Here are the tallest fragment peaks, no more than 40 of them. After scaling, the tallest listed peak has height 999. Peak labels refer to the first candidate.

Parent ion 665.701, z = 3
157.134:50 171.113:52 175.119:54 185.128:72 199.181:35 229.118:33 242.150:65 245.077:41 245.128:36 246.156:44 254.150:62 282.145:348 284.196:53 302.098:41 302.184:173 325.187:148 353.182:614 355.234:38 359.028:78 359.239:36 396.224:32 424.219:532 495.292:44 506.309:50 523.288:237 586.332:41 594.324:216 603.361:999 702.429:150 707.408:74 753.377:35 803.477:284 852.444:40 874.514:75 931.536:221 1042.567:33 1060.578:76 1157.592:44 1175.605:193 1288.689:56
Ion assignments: 603.361 [y5], 353.182 [b4], 424.219 [b5], 282.145 [b3], 803.477 [y7], 523.288 [b6], 931.536 [y9], 594.324 [b7], 1175.605 [y11], 302.184 [y5++], 702.429 [y6], 325.187 [a4], 1060.578 [y10], 874.514 [y8], 707.408 [b8], 185.128 [internal AL], 242.150 [internal VAA], 254.150 [a3], 1288.689 [y12], 175.119 [y1], 284.196 [internal VAL], 171.113 [internal VA], 157.134 [internal AL-CO], 506.309 [y4], 1157.592 [y11-H2O], 246.156 [y2], 495.292 [a6], 245.077 [internal DE], 302.098 [internal DEG], 586.332 [y5-NH3], 355.234 [internal AVAL], 245.128 [internal PF], 359.239 [y3], 229.118 [internal LD], 1042.567 [y10-H2O], 396.224 [a5]
Hits: {"(pyro)-QVAAAVALLDEGATVPFIAR": "secure, 99%"}
Theoretical neutral mass: 1994.0837 Da | Bond coverage: 17 of 19 | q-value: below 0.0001 | Protein: Transcriptional accessory protein (tex, Q0KBQ7) | Species: Cupriavidus necator | Measured neutral mass: 1994.081 Da

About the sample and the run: The sample analysed here came from Cupriavidus necator H16. Conditions of this sample: strain: H16 (DSM 428); genome: GCA_000009285.2; material: whole cells; setting: chemostat steady state; medium: minimal medium, ammonium limitation (fructose carbon source); dilution rate: 0.25 per hour. Protein digestion was performed with trypsin. Instrument = Q Exactive HF; fragmentation = HCD.